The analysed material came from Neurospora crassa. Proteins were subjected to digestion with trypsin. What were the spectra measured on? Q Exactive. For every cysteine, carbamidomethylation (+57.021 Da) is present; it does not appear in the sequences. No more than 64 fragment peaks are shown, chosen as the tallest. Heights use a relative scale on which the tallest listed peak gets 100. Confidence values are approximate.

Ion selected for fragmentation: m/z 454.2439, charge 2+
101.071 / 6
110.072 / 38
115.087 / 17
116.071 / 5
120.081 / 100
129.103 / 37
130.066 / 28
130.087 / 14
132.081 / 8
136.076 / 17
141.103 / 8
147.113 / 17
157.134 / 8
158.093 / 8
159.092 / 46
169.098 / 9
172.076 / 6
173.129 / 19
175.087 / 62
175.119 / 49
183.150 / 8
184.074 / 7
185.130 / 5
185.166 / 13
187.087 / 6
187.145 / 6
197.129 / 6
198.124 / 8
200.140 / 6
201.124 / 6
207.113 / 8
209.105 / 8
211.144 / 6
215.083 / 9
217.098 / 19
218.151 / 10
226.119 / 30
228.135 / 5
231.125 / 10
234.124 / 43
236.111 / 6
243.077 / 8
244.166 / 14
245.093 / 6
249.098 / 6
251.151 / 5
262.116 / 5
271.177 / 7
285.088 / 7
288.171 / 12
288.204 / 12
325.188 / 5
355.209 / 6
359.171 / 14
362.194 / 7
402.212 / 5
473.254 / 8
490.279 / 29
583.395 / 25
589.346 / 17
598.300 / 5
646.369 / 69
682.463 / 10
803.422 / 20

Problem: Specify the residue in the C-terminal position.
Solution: Residue: arginine (R).

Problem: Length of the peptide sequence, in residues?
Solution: Residue count: 9.

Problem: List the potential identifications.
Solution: GFGGMVAIR (0.90) or GFGGVMAIR (0.05)

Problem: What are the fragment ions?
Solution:
120.081 F immonium
646.369 y6
175.119 y1
234.124 a3
589.346 y5
359.171 int. GMVA
288.204 y2
158.093 y1-NH3
271.177 y2-NH3
187.087 b2-H2O
262.116 b3

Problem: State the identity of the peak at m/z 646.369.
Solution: At m/z 646.369: y6, corresponding to the last 6 residues (GMVAIR), charge 1+.